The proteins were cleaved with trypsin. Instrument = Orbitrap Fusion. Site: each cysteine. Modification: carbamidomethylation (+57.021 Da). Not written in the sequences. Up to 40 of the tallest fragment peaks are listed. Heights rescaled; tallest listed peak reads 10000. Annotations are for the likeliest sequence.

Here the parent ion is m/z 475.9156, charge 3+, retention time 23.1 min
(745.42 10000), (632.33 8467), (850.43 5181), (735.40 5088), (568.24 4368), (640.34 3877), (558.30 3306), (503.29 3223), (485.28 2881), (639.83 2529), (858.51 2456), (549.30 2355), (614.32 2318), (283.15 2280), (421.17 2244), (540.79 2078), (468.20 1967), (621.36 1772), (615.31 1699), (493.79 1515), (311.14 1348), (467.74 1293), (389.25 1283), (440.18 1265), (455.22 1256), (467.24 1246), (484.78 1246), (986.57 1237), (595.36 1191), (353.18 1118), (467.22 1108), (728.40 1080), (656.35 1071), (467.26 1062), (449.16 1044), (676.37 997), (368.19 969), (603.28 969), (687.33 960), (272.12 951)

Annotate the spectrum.
389.25 y3; 503.29 y4; 632.33 y5; 745.42 y6; 858.51 y7; 986.57 y8; 493.79 y8²⁺; 558.30 y9²⁺; 639.83 y10²⁺; 311.14 b2; 440.18 b3; 568.24 b4; 485.28 y4-H2O; 614.32 y5-H2O; 615.31 y5-NH3; 484.78 y8-H2O²⁺; 549.30 y9-H2O²⁺; 283.15 a2; 421.17 int. YEQ; 640.34 y10²⁺+i

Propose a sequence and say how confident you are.
  FYEQILENNKK [0.85]
  FYEQLLENNKK [0.15]
I/L variants: identical fragment masses.

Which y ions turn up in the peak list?
y3, y4, y5, y6, y7, y8, y9 and y10.

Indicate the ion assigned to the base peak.
At m/z 745.42: y6, corresponding to the last 6 residues (LENNKK), charge 1+.

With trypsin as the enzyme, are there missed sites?
Missed cleavage count: 1; located after K10.